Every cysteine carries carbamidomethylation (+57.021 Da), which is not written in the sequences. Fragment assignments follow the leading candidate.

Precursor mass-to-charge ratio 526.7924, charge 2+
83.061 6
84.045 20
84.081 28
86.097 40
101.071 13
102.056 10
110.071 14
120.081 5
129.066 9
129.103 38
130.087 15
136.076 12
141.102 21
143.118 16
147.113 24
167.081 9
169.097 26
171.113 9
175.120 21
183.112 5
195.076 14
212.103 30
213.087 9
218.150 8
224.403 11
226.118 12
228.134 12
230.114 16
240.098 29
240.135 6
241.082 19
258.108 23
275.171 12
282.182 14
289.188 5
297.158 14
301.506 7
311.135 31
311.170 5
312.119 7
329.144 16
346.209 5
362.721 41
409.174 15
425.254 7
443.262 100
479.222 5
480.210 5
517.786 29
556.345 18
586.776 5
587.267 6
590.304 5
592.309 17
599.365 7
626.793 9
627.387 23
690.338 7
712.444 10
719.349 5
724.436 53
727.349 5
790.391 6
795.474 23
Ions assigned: y1+ (147.113); y2+ (218.150); y3+ (275.171); y4+ (346.209); y5+ (443.262); y6+ (556.345); y7+ (627.387); y8+ (724.436); y8++ (362.721); y9+ (795.474); b2+ (258.108); b3+ (329.144); y1-H2O+ (129.103); y1-NH3+ (130.087); b2-H2O+ (240.098); b2-NH3+ (241.082); b3-H2O+ (311.135); b3-NH3+ (312.119); b4-NH3+ (409.174); b5-H2O+ (479.222); b5-NH3+ (480.210); b6-H2O+ (592.309); a1+ (101.071); a2+ (230.114); precursor-H2O++ (517.786); internal-AG (129.066); internal-AP-CO (141.102); internal-AP (169.097); internal-PAG (226.118); internal-APA (240.135); internal-PAL (282.182); internal-PAGA (297.158); imm(E-H2O) (84.045); imm(K-NH3) (84.081); imm(L/I) (86.097); imm(E) (102.056)
What it could be:
1) QEAPALPAGAK	high, 99%
PTMs: none | Theoretical neutral mass: 1051.5662 Da | Mass error: +3.8 ppm | Source protein: Aminopeptidase N (pepN, A0ABY6I568) | Measured neutral mass: 1051.570 Da
Further peaks fit a co-eluting peptide: NRYGVEAVSNAEAAK, 3+, precursor 526.94. Ions: y3+ (289.188); b5+ (590.304); y7+ (690.338); b6+ (719.349)

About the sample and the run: Sample species: Streptomyces peucetius subsp. caesius. Digestion protease: trypsin. Mass spectrometer: Q Exactive HF. Fragmentation method: HCD.